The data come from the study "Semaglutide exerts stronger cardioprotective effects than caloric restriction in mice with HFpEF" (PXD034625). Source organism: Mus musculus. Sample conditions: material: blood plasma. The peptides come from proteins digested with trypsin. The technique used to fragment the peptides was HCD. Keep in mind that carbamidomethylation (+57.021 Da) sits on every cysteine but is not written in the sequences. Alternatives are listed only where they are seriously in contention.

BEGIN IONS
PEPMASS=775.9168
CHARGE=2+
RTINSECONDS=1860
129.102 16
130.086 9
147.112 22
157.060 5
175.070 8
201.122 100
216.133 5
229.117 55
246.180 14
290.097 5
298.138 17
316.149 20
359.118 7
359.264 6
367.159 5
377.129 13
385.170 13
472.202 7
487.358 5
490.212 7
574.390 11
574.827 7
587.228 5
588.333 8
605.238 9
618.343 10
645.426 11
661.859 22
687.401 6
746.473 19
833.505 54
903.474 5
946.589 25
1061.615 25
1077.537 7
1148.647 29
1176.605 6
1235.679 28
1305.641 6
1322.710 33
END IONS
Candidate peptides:
#1 DLSSSDLSTASKIVK, high, 99%
Mods: none; Formula: C65H115N17O26; Calculated monoisotopic mass: 1549.8199 Da; Precursor error: -0.6 ppm; Intensity explained: 93%; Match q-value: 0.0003; Stretches of unproven order: D1-L2
Peak labels: 129.102: y1-H2O, 130.086: y1-NH3, 147.112: y1, 157.060: int. SS-H2O, 175.070: int. SS, 201.122: a2, 216.133: int. SK, 229.117: b2, 246.180: y2, 290.097: int. SSD, 298.138: b3-H2O, 316.149: b3, 359.264: y3, 377.129: int. SSSD, 385.170: b4-H2O, 472.202: b5-H2O, 487.358: y4, 490.212: b5, 574.390: y5, 574.827: y11++, 587.228: b6-H2O, 605.238: b6, 618.343: y12++, 645.426: y6, 661.859: y13++, 746.473: y7, 833.505: y8, 946.589: y9, 1061.615: y10, 1148.647: y11, 1235.679: y12, 1305.641: b13, 1322.710: y13